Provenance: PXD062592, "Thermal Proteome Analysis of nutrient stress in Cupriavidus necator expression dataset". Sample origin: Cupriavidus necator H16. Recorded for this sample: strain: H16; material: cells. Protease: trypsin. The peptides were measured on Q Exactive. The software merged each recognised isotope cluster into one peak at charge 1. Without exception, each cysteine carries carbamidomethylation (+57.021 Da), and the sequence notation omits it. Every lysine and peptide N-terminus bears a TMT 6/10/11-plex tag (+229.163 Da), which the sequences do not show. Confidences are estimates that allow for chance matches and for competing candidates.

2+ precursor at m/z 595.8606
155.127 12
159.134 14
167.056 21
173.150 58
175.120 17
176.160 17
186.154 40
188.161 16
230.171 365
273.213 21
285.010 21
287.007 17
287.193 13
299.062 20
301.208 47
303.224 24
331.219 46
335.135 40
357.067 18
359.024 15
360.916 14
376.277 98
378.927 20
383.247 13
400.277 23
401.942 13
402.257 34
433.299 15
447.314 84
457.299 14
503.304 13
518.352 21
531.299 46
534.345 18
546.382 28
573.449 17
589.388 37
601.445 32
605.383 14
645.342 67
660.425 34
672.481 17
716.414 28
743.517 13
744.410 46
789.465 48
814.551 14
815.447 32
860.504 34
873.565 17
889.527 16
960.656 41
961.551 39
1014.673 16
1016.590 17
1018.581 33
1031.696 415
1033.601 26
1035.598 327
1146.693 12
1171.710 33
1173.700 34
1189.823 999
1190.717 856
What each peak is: 376.28 [y_1] | 447.31 [y_2] | 546.38 [y_3] | 660.43 [y_4] | 789.47 [y_5] | 860.50 [y_6] | 331.22 [b_1] | 402.26 [b_2] | 531.30 [b_3] | 645.34 [b_4] | 744.41 [b_5] | 815.45 [b_6] | 303.22 [a_1] | 503.30 [a_3] | 716.41 [a_5] | 1190.72 [precursor] | 230.17 [cleaved tag]
Assignment: TAENVAK
Confidence: 85%
Modifications: only the fixed ones | Chemical formula: C46[13C]8H93N11[15N]2O16 | Monoisotopic mass: 1189.7072 Da | Bonds covered: 6 of 6 | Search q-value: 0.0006 | Precursor neutral mass: 1189.707 Da | Cleavage: one end was not made by the enzyme | Residues whose order the peaks leave open: none